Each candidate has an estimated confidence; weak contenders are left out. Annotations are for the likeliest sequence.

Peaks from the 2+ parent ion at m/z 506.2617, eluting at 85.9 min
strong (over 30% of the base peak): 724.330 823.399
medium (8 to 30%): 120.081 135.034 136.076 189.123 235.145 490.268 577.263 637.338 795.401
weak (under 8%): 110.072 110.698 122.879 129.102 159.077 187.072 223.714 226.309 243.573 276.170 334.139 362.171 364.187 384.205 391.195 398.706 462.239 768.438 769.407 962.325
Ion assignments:
189.123,y2
187.072,b2
334.139,b3
462.239,b4
577.263,b5
724.330,b6
823.399,b7
159.077,a2
795.401,a7
276.170,FK internal
362.171,DFV internal
490.268,KDFV internal
120.081,imm(F)
Proposed peptide: DAFKDFVVA (confidence 99%)
Mods: none; Mass error: +1.5 ppm; Share of listed intensity explained: 73%; Backbone bonds with an ion: 6 of 8; Species: Homo sapiens; Neutral mass: 1010.509 Da; Order taken from the database: D1-A2, V8-A9

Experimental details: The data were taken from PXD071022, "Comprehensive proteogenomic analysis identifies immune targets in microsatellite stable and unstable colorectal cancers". Species of origin: Homo sapiens. Conditions of this sample: material: primary tumor tissue (colon); clinical group: colorectal adenocarcinoma; extract: HLA class I peptides (W6/32 immunoprecipitation). The peptides under study were measured in the absence of a protease digestion step. Instrument for these spectra: Orbitrap Ascend.